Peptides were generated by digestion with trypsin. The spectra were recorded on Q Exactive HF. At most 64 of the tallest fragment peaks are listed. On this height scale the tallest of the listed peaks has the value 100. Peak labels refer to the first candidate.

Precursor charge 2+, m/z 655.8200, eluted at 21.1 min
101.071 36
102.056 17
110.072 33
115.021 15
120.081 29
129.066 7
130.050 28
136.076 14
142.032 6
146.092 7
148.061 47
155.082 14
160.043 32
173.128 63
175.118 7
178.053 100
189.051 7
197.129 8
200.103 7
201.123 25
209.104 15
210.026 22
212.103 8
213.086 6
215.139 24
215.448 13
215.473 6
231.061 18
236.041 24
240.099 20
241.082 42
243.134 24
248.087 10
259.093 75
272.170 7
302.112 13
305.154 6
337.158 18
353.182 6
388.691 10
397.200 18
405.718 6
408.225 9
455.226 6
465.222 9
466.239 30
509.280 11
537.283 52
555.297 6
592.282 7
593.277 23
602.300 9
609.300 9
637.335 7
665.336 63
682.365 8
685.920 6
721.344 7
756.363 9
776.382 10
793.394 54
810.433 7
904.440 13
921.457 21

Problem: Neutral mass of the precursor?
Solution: Multiplying (m/z − 1.00728) by 2 gives a neutral mass of 1309.625 Da.

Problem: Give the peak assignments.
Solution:
- 148.061: y1 +E
- 201.123: b2 +SL
- 466.239: b4 +QH
- 537.283: b5 +A
- 665.336: b6 +Q
- 793.394: b7 +Q
- 397.200: b7++
- 921.457: b8 +Q
- 130.050: y1-H2O
- 259.093: y2-H2O
- 388.691: b7-NH3++
- 173.128: a2
- 509.280: a5
- 200.103: int AQ
- 209.104: int HA
- 215.139: int LE-CO
- 243.134: int LE
- 465.222: int QHAQ
- 101.071: Q immonium
- 102.056: E immonium
- 110.072: H immonium

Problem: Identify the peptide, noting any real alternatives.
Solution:
1. SLQHAQQQLEE (99%)

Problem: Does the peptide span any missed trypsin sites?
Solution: Missed cleavages: none.

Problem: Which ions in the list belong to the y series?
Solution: y1.

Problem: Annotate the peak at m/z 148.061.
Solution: The ion y1 gives the peak at m/z 148.061; it corresponds to the last residue (E), charge 1+.